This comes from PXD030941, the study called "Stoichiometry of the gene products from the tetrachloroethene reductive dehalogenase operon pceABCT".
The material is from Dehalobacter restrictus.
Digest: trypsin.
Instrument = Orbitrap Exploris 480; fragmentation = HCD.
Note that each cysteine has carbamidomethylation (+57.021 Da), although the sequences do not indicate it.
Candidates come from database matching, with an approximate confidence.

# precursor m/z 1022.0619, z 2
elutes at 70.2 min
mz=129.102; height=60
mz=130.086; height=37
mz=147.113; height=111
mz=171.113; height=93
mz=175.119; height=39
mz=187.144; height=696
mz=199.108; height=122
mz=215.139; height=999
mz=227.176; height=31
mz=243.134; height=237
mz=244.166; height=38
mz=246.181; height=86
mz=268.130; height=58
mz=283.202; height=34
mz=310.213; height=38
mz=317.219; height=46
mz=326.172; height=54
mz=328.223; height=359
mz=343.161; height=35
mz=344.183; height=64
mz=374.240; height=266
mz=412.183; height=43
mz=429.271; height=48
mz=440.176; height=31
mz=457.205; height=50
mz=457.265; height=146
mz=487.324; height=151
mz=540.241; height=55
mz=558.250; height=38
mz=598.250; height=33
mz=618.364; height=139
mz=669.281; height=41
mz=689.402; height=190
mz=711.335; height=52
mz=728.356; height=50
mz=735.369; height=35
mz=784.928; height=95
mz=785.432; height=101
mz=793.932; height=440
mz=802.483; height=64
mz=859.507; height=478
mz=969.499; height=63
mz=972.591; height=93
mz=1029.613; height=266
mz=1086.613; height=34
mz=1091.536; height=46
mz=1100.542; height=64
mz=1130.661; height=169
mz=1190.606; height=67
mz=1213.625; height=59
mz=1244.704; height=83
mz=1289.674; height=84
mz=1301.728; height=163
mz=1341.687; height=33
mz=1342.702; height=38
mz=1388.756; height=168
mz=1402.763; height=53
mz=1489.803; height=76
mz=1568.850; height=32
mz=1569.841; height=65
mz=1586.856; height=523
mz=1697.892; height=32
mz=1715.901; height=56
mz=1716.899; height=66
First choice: TIIEPTSGNTGIGLAMIGAVK - 99%
PTMs: none
Monoisotopic mass: 2042.1082 Da
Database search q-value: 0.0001
Species: Dehalobacter restrictus
Precursor neutral mass: 2042.109 Da
What each peak is:
  129.10 y1-H2O+
  130.09 y1-NH3+
  147.11 y1+
  171.11 int GI
  187.14 a2+
  199.11 int PT
  215.14 b2+
  227.18 int II
  243.13 int IE
  246.18 y2+
  310.21 b3-H2O+
  317.22 y3+
  328.22 b3+
  343.16 int PTSG
  374.24 y4+
  429.27 a4+
  457.21 int PTSGN
  457.27 b4+
  487.32 y5+
  558.25 int PTSGNT
  618.36 y6+
  689.40 y7+
  784.93 y17-H2O++
  785.43 y17-H2O++ M+1
  793.93 y17++
  802.48 y8+
  859.51 y9+
  972.59 y10+
  1029.61 y11+
  1130.66 y12+
  1244.70 y13+
  1301.73 y14+
  1388.76 y15+
  1489.80 y16+
  1568.85 y17-H2O+
  1569.84 y17-NH3+
  1586.86 y17+
  1697.89 y18-H2O+
  1715.90 y18+
  1716.90 y18+ M+1